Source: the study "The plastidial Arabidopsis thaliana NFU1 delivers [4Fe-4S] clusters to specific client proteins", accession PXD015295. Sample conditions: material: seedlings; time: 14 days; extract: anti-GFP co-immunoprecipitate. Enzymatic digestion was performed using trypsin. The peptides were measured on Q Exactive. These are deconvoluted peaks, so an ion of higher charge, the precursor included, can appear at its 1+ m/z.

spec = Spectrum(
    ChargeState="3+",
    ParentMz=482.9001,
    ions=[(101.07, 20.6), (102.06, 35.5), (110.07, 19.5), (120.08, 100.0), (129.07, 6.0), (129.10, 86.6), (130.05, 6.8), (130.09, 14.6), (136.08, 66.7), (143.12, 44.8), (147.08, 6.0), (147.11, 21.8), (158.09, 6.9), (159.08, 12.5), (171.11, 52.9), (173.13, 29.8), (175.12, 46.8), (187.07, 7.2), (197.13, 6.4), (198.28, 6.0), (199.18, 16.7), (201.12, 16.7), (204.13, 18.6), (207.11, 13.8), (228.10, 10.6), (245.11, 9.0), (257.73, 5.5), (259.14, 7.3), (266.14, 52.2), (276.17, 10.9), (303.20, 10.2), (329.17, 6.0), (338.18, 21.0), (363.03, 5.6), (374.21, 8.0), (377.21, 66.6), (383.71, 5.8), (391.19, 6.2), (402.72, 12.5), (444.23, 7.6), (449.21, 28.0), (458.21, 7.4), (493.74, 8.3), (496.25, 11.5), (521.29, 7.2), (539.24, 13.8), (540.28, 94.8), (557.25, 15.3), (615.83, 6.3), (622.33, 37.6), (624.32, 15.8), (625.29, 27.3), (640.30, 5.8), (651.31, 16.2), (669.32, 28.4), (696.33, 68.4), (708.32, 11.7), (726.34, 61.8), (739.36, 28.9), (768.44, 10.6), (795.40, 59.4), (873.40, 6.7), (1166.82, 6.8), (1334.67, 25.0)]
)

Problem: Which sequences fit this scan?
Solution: QTKESFGEYTTR (0.99)

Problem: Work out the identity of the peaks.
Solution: 101.07 -> a1; 102.06 -> Imm-E; 120.08 -> Imm-F; 136.08 -> Imm-Y; 158.09 -> y1-17; 175.12 -> y1; 259.14 -> y2-17; 276.17 -> y2; 377.21 -> y3; 540.28 -> y4; 557.25 -> b5-17; 651.31 -> y5-18; 669.32 -> y5; 708.32 -> y6-18; 726.34 -> y6; 873.40 -> y7

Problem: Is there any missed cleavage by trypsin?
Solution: 1 skipped, after K3.

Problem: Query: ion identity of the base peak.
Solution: The peak at m/z 120.08 is Imm-F: the immonium ion of phenylalanine.

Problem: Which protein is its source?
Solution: Assimilatory sulfite reductase (ferredoxin), chloroplastic (SIR, Q9LZ66), residues 613 to 624; number of other genes with the same peptide: 1.

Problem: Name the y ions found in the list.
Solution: y1, y2, y3, y4, y5, y6 and y7.